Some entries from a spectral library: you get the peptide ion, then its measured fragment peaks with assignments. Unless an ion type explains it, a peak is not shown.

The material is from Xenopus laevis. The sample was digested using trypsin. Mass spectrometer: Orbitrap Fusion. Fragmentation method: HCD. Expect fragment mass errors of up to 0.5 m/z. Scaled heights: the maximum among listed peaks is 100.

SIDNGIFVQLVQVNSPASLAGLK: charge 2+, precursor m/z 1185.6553
129.16 47 y1-H2O
173.07 20 a2
201.16 32 b2
317.23 24 y3
388.24 24 y4
469.14 36 b5-H2O
470.20 49 b5-NH3
487.22 30 b5
572.27 20 a6
582.33 20 b6-H2O
583.33 47 b6-NH3
600.19 30 b6
756.44 63 y8
757.48 31 y8+i
829.40 18 b8-NH3
843.46 63 y9
844.48 18 y9+i
957.47 100 y10 or b9-NH3
974.53 18 b9
1056.60 61 y11
1057.56 40 y11+i
1070.48 22 b10-NH3
1168.67 32 b11-H2O
1283.77 60 y13
1284.78 34 y13+i
1396.78 58 y14
1397.90 36 y14+i
1506.84 25 y15-H2O
1524.84 51 y15
1525.89 56 y15+i
1623.93 45 y16
1624.98 21 y16+i
1771.00 27 y17
1772.01 35 y17+i
Posterior probability: 99%

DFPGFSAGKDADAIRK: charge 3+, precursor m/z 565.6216
129.03 57 y1-H2O
235.12 100 a2
245.06 12 b2-H2O
478.38 94 y14³⁺ or y9-H2O²⁺
487.29 27 y4 or y9²⁺
639.92 38 y12²⁺
668.42 72 y13²⁺
673.39 25 y6
716.97 86 y14²⁺
788.43 28 y7
916.50 8 y8
973.51 12 y9
1044.60 6 y10
1131.55 8 y11
1132.56 4 y11+i
Posterior probability: 99%

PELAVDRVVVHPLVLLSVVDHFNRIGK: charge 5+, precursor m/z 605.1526
129.10 34 y1-H2O
187.17 39 y2-NH3
199.16 73 a2
227.15 44 b2
317.23 21 y3
393.23 26 b4-H2O
411.22 43 b4
476.05 68 b13³⁺
509.06 35 b14³⁺
540.08 32 b10²⁺
587.44 38 y5
608.59 67 b11²⁺
636.50 64 y11²⁺
693.13 46 y12²⁺
734.41 71 y6
749.51 100 y13²⁺
799.13 87 y14²⁺
819.88 28 b15²⁺
855.61 38 y15²⁺
871.36 75 y7
910.68 14 b17-H2O²⁺
979.57 19 b9
986.52 36 y8
1078.61 78 b10
1079.58 48 b10+i
1085.51 29 y9
1086.55 22 y9+i
1215.58 9 b11
1271.65 15 y11
Posterior probability: 99%

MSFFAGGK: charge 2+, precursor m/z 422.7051
120.23 71 Imm-F
129.07 100 y1-H2O
147.14 67 y1
204.15 47 y2
219.09 62 b2
261.16 74 y3
332.14 50 y4
479.30 57 y5
626.29 20 y6
713.36 34 y7
Posterior probability: 99%

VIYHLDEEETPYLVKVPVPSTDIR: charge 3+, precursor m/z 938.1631
136.07 30 Imm-Y
175.04 7 y1
213.18 13 b2
288.21 27 y2
485.17 7 a4
513.38 8 b4
626.39 7 b5
688.31 13 y6
723.38 8 b6-H2O
745.14 12 b12²⁺
783.93 10 y14-NH3²⁺ or y14-H2O²⁺
792.57 10 y14²⁺
813.30 11 y21³⁺
880.36 12 b23³⁺
884.46 100 y8
885.45 71 y8+i
932.29 41 parent-H2O³⁺
983.52 29 y9
1094.41 18 y19²⁺
1111.56 25 y10 or b19²⁺
1150.96 16 y20²⁺
1323.66 8 y12
1489.75 7 b12
1602.81 10 b13
Posterior probability: 99%